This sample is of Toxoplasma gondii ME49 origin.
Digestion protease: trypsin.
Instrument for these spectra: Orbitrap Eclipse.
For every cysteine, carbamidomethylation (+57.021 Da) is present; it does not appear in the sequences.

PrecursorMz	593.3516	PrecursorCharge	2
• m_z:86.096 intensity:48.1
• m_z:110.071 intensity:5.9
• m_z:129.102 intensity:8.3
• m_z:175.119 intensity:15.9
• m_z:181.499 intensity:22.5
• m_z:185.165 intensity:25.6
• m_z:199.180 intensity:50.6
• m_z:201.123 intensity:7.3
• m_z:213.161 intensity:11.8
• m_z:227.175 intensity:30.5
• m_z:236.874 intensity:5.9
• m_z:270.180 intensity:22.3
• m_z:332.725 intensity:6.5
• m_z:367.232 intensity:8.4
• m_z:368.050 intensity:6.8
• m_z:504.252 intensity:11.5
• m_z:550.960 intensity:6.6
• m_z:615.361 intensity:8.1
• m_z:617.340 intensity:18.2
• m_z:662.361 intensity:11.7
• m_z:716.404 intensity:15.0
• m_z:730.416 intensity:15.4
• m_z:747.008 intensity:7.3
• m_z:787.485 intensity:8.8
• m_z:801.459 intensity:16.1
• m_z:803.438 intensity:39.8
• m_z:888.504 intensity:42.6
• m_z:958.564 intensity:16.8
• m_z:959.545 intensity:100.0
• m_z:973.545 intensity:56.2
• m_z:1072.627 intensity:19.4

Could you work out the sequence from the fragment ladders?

Neutral precursor mass: 1184.689 Da, from m/z 593.3516 at charge 2+.

We read the y series from the C-terminus, starting from water plus a proton (19.018):
y1 175.119: +156.101 = R
y(n) 504.252: +329.133 = an unassigned stretch
y(n) 617.340: +113.088 = L/I
y(n) 730.416: +113.076 = L/I
y(n) 801.459: +71.043 = A
y(n) 888.504: +87.045 = S
y(n) 959.545: +71.041 = A
y(n) 1072.627: +113.082 = L/I
Difference between MH+ and the last y ion: 113.07 = L/I

Partial sequence: LLASALL(329.133 Da)R. L stands for leucine or isoleucine, which have the same mass.

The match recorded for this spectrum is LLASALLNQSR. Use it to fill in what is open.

NQS accounts for the 329.133 gap (calc. 329.134).
Total: 1184.688 Da calculated, 1184.689 Da from the precursor.

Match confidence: near certain
Peak annotations:
* 959.545 = y9
* 199.180 = a2
* 86.096 = immonium L/I
* 888.504 = y8
* 227.175 = b2
* 1072.627 = y10
* 617.340 = y5
* 801.459 = y7
* 175.119 = y1
* 730.416 = y6
* 504.252 = y4
* 367.232 = b4-H2O